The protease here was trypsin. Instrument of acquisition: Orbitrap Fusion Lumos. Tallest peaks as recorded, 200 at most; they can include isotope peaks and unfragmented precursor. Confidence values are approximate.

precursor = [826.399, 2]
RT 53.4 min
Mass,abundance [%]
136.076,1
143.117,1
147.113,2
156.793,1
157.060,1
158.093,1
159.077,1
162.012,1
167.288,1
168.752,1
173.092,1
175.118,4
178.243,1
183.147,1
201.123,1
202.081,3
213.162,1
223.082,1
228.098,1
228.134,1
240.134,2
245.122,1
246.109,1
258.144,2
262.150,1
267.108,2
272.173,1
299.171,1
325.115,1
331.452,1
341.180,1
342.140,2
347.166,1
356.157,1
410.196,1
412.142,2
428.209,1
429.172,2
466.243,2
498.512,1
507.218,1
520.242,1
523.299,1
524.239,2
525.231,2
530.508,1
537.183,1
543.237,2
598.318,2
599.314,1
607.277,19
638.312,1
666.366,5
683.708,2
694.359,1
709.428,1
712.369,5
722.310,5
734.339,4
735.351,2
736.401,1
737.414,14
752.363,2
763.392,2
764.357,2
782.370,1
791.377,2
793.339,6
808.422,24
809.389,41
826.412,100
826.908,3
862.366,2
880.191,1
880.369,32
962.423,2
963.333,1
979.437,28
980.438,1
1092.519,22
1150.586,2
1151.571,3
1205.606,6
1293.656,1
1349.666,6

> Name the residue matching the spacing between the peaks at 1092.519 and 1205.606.
The match is leucine or isoleucine (L/I): gap 113.087, residue mass 113.084.

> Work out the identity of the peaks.
158.093	y1-17
159.077	internal TG
175.118	y1
201.123	internal SL
202.081	b2
228.098	internal STG-18
240.134	internal GSL-18
245.122	y2-17
246.109	internal STG
258.144	internal GSL
262.150	y2
342.140	b4-18
429.172	b5-18
520.242	y5
543.237	b6-17
607.277	y6
638.312	y13-17(2+)
793.339	y8
862.366	y9-18
880.369	y9
979.437	y10
980.438	y10 M+1
1092.519	y11
1205.606	y12
1349.666	y14

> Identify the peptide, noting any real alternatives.
#1 NSTGSLLVSADSGSNSR, very strong

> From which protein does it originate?
Uncharacterized protein (g.18326, A0A1B6EQF8, Cuerna arida), residues 377 to 393.

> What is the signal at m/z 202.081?
m/z 202.081 = b2; the first 2 residues (NS), charge 1+.

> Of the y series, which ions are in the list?
y1, y2, y5, y6, y8, y9, y10, y11, y12 and y14.

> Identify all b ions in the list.
b2.